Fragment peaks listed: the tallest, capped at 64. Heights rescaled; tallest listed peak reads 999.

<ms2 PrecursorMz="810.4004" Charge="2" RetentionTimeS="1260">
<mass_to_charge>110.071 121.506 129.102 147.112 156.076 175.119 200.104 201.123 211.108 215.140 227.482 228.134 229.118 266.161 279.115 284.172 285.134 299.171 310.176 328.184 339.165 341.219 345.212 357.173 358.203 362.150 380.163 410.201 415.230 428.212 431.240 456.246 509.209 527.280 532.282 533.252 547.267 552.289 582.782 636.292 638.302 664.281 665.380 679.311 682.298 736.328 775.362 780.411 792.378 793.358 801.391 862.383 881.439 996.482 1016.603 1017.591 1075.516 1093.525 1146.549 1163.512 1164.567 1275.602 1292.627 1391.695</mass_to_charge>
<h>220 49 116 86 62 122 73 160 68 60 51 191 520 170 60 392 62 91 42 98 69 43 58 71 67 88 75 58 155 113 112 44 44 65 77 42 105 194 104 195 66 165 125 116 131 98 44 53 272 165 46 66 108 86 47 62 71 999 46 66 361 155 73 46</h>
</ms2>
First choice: VEVQAPDTDIHGPGGK - 99%
Modifications: none
Molecular formula: C69H110N20O25
Theoretical neutral mass: 1618.7951 Da
Precursor mass error: -5.5 ppm
Share of listed intensity explained: 60%
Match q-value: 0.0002
Protein: AHNAK nucleoprotein (AHNAK, A0A3Q1NE82)
Location: 415-430
Neutral mass: 1618.786 Da
Residues the ladder does not order: V1-E2, P13-G15
Peak annotations:
147.11,y1
358.20,y4
415.23,y5
552.29,y6
665.38,y7
780.41,y8
881.44,y9
996.48,y10
1093.53,y11
547.27,y11++
1164.57,y12
582.78,y12++
1292.63,y13
1391.70,y14
229.12,b2
328.18,b3
456.25,b4
527.28,b5
129.10,y1-H2O
1075.52,y11-H2O
1146.55,y12-H2O
1275.60,y13-NH3
638.30,y13-NH3++
211.11,b2-H2O
310.18,b3-H2O
201.12,a2
801.39,p-H2O++
200.10,internal QA
228.13,internal VQ
299.17,internal VQA
428.21,internal EVQA
110.07,imm H

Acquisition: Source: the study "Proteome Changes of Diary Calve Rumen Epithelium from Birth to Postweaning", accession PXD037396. The sample is from Bos taurus. Digest: trypsin. Instrument: Q Exactive HF; fragmentation: HCD.